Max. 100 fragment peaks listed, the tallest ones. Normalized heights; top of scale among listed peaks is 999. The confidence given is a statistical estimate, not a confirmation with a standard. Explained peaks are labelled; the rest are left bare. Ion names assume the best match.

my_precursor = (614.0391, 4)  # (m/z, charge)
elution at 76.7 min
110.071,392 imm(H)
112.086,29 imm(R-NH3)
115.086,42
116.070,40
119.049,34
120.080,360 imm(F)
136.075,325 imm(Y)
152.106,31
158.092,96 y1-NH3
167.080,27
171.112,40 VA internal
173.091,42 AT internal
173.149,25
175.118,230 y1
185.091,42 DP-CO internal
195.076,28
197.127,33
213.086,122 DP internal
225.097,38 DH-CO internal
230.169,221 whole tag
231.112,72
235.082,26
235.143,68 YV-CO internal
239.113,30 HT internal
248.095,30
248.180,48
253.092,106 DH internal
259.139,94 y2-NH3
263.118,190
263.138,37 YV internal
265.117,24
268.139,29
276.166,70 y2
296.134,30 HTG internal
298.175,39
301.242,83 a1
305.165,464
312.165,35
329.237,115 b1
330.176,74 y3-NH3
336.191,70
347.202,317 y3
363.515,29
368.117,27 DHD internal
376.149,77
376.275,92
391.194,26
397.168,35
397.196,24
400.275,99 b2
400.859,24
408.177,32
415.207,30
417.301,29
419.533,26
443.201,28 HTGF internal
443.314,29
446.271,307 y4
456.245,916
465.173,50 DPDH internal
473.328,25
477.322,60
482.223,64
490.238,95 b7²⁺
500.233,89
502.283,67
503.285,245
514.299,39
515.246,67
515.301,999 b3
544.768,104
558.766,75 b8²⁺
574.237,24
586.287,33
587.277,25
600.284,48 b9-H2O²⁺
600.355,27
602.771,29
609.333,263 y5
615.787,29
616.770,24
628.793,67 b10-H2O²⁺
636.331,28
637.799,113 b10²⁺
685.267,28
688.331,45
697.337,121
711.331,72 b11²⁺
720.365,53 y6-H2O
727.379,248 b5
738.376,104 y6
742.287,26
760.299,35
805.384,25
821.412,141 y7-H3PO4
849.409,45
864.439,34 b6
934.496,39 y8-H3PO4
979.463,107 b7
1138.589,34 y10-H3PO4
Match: [TMT6plex]-VADPDHDHTGFLT[Phospho]EYVATR
How sure: firm, 98%
Modifications: a TMT 6/10/11-plex tag on the N-terminus and phosphorylation on T13; Share of listed intensity explained: 60%; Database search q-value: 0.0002; Source protein: Mitogen-activated protein kinase 1 (MAPK1, P28482); Location: 173-191; Residues whose order the peaks leave open: P4-D5, T9-G10, L12-T13

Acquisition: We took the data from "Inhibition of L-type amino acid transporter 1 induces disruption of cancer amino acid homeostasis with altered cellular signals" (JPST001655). Species of origin: Homo sapiens. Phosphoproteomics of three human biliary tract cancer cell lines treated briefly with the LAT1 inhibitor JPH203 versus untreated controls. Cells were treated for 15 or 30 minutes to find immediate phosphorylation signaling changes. Conditions of this sample: material: biliary tract cancer cells; strain: KKU-100; time: 15 min; extract: Fe(III)-IMAC phosphopeptide enrichment. The digest was prepared with trypsin. Source instrument: Q Exactive.